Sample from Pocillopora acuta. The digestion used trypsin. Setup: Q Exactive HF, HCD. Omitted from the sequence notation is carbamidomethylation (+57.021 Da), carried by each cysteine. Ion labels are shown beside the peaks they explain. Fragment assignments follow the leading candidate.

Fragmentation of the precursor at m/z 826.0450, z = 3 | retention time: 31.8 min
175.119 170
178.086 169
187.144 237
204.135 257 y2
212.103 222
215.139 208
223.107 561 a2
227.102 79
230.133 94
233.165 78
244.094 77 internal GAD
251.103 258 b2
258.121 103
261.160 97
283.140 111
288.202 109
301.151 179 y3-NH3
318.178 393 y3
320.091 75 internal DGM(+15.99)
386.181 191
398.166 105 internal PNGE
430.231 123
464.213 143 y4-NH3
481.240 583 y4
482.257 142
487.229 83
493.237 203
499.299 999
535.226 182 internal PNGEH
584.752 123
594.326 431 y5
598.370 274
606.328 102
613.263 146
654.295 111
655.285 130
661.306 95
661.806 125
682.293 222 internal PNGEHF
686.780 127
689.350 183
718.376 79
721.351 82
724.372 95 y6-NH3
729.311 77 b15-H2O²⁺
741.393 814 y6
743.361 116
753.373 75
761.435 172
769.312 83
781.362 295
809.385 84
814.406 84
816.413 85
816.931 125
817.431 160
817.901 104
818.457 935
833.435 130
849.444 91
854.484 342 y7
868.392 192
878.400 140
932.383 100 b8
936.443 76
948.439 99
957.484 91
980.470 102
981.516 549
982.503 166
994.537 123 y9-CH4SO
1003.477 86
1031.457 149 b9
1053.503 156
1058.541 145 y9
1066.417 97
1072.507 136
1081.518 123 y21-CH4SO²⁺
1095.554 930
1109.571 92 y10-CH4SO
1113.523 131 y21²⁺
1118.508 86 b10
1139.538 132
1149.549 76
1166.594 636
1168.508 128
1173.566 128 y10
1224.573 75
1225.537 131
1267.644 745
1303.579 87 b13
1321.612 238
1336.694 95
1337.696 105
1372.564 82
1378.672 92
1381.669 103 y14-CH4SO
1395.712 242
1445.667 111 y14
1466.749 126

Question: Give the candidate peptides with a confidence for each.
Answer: YSPNGEHFVSGGADGM(+15.99)IFLYNGK, probability 0.99
Apparently also in the isolation window: WAQTANYGYVPNLR (2+, m/z 826.91): y1 175.119, y2 288.202, b3 386.181, b4 487.229, y4 499.299, y5 598.370, y6 761.435, y7 818.457, y8 981.516, y9 1095.554, y10 1166.594, y11 1267.644, y12 1395.712, y13 1466.749